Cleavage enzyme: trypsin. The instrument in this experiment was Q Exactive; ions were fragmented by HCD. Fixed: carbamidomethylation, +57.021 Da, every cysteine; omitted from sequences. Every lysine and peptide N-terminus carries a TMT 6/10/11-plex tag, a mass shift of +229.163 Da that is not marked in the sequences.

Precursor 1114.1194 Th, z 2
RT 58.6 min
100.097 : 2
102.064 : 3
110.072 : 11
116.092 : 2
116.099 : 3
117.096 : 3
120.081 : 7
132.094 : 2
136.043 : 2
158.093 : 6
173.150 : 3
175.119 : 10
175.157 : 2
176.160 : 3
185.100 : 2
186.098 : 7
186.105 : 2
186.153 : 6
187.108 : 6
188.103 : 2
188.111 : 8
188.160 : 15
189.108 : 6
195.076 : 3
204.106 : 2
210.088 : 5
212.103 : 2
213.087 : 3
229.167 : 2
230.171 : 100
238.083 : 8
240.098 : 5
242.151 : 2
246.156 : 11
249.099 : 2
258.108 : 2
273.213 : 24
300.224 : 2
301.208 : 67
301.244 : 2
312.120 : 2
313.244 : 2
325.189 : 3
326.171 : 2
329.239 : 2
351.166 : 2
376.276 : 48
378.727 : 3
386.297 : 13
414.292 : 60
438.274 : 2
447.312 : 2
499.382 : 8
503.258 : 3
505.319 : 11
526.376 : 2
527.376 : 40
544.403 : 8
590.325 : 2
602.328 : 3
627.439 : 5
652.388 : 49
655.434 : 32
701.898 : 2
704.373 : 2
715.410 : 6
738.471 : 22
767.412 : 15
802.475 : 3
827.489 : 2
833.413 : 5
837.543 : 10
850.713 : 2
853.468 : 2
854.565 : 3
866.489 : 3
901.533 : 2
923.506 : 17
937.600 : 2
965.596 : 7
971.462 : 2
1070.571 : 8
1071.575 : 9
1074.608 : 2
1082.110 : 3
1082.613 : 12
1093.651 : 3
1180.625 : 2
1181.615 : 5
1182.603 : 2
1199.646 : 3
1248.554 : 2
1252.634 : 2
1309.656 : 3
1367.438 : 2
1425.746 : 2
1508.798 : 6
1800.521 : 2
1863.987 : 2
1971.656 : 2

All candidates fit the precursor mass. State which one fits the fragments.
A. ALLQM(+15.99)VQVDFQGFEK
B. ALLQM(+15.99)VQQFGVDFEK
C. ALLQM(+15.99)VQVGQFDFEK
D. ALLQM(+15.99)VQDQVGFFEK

Candidate B. Matched ions (b and y): 10 for A, 13 for B, 11 for C and 10 for D.

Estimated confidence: 0.99
Ions assigned:
120.081 imm(F)
230.171 intact tag
242.151 internal LQ
273.213 a1
301.208 b1
376.276 y1
386.297 a2
414.292 b2
499.382 a3
505.319 y2
527.376 b3
627.439 a4
652.388 y3
655.434 b4
704.373 y10-H2O++
738.471 b5-CH4SO
767.412 y4
802.475 b5
837.543 b6-CH4SO
866.489 y5
901.533 b6
923.506 y6
965.596 b7-CH4SO
1070.571 y7
1071.575 y7 M+1
1082.110 p-CH4SO++
1093.651 b8-CH4SO
1180.625 y8-H2O
1181.615 y8-NH3
1309.656 y9-NH3
1508.798 y11-CH4SO